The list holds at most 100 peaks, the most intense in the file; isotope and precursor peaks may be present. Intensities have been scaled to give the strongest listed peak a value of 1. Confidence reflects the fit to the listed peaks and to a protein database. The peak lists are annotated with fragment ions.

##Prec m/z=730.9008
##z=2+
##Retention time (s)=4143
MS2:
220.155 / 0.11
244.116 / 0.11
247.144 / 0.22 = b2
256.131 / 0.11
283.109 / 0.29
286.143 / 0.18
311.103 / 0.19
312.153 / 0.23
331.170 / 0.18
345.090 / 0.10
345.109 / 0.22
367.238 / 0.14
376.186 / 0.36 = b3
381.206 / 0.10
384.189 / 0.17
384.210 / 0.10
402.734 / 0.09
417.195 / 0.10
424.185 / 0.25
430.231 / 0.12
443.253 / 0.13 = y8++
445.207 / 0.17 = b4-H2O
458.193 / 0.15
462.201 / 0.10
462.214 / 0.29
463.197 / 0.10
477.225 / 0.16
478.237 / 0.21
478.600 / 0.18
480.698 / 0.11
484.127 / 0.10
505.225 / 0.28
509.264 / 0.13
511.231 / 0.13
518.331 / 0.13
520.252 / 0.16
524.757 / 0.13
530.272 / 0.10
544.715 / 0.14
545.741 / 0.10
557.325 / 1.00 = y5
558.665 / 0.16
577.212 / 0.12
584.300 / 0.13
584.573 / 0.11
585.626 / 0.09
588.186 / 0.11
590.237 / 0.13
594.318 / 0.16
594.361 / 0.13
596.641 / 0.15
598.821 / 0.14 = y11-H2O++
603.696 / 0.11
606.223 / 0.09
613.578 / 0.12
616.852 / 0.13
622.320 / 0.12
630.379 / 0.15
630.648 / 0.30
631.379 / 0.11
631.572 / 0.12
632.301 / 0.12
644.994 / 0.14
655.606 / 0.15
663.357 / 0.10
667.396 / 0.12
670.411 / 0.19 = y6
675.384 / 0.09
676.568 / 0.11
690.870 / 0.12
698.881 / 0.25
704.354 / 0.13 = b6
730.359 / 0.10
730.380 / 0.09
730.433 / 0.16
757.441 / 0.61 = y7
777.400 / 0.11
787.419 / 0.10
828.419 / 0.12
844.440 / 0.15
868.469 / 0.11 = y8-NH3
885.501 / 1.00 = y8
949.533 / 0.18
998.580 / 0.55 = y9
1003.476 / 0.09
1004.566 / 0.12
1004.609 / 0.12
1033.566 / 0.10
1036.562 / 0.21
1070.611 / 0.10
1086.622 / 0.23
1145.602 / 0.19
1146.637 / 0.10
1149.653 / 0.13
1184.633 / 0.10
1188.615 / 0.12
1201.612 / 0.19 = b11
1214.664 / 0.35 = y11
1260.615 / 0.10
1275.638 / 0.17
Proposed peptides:
1. FVESIQSIPEALK	99%
Mods: none
Chemical formula: C67H109N15O21
Calculated mass: 1459.7922 Da
Bond coverage: 8 of 12
Protein's organism: Bos taurus
Residues the ladder does not order: F1-V2, P9-A11, L12-K13
Looks chimeric with: M(+15.99)YLSGYGVELAIK, 2+, precursor 730.38. Ions: b2 at 311.103; b3 at 424.185; y9 at 949.533; y10 at 1036.562; y11 at 1149.653

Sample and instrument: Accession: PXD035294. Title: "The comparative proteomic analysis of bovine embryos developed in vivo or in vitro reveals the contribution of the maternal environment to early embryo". The sample is from Bos taurus. The peptides come from proteins digested with trypsin. Mass spectrometer: timsTOF.